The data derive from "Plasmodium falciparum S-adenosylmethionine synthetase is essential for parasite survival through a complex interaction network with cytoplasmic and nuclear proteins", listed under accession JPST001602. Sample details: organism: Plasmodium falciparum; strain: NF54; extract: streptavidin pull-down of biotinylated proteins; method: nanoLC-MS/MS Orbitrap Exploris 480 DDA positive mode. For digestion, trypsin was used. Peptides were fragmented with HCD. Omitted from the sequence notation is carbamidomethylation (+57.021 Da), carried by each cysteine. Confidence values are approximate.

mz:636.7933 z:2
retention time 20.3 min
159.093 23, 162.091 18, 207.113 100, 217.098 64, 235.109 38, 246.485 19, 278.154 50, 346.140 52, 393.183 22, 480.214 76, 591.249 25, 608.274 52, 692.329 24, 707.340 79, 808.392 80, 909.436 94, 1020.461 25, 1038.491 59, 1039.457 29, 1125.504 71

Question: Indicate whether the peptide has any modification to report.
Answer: No modification to report.

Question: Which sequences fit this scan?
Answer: FSETTVQSDMK (99%)

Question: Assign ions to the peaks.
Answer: a2 (207.113); b2-H2O (217.098); b2 (235.109); y2 (278.154); b3-H2O (346.140); y3 (393.183); y4 (480.214); y5-NH3 (591.249); y5 (608.274); y6 (707.340); y7 (808.392); y8 (909.436); y9-H2O (1020.461); y9 (1038.491); y10 (1125.504)